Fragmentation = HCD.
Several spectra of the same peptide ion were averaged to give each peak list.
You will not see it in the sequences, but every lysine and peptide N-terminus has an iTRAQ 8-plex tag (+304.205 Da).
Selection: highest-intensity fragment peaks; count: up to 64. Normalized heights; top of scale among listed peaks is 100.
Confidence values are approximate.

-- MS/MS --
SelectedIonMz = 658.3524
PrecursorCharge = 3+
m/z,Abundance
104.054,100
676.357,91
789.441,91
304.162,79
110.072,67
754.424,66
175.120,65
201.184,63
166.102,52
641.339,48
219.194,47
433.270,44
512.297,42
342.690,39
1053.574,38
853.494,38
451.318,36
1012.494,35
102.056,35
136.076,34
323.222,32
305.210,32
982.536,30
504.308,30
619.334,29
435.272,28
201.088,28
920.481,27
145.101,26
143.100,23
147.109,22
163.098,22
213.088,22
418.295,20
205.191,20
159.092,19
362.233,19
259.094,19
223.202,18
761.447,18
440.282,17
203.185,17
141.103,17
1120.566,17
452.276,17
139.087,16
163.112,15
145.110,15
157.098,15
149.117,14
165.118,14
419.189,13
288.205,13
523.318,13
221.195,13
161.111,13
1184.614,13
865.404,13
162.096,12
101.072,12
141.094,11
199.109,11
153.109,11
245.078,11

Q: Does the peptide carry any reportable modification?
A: Yes, report deamidation on N4.

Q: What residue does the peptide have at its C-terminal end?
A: That is arginine (R).

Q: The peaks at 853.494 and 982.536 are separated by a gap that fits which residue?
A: The peaks are 129.042 apart, matching glutamate (E) with residue mass 129.043.

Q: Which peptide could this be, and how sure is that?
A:
  GAAN(deam)GLMAEVLESHIR - very strong

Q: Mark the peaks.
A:
104.054: imm M
676.357: b5+
789.441: b6+
110.072: imm H
754.424: y6+
175.120: y1+
641.339: y5+
433.270: b2+
512.297: y4+
1053.574: y9+
853.494: y7+
102.056: imm E
305.210: tag ion
982.536: y8+
504.308: b3+
619.334: b4+
201.088: internal-AE
920.481: b7+
362.233: b1+
761.447: a6+
1120.566: b9+
288.205: y2+
1184.614: y10+

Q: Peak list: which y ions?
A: y1, y2, y4, y5, y6, y7, y8, y9 and y10.

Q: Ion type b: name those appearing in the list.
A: b1, b2, b3, b4, b5, b6, b7 and b9.

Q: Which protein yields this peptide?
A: Transcriptional repressor FrmR (frmR, P0AAP3), residues 47 to 62.